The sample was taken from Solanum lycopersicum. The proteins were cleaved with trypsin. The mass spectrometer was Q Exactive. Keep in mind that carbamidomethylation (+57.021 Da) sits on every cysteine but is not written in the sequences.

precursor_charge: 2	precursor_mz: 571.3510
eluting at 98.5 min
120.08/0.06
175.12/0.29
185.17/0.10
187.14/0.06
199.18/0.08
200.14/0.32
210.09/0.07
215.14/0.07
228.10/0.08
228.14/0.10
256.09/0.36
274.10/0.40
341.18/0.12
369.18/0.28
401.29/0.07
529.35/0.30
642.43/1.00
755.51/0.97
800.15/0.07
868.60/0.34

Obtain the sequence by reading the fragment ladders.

Neutral precursor mass: 1140.687 Da, from m/z 571.3510 at charge 2+.

y ladder as read from the C-terminus, with water plus a proton (19.018) as the base:
y1 175.12: +156.10 = R
y3 401.29: +226.17 = perhaps L/I + L/I
y4 529.35: +128.06 = Q
y5 642.43: +113.08 = L/I
y6 755.51: +113.08 = L/I
y7 868.60: +113.09 = L/I
Last y -> MH+ (whole peptide): 273.09 = a gap that could be C(+57.02) + L/I, or S + W

These steps get as far as (273.09 Da)LLLQ(226.17 Da)R, leaving the gaps open. Read L as L or I.

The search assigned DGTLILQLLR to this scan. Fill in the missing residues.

- DGT: calculated 273.096, observed 273.09
- LL: calculated 226.168, observed 226.17
The whole peptide comes to 1140.687 Da, against 1140.687 measured.

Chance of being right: 99%
Interpreted peaks: 175.12 -> y1; 187.14 -> int(TL-CO); 215.14 -> int(TL); 256.09 -> b3-H2O; 274.10 -> b3; 369.18 -> b4-H2O; 401.29 -> y3; 529.35 -> y4; 642.43 -> y5; 755.51 -> y6; 868.60 -> y7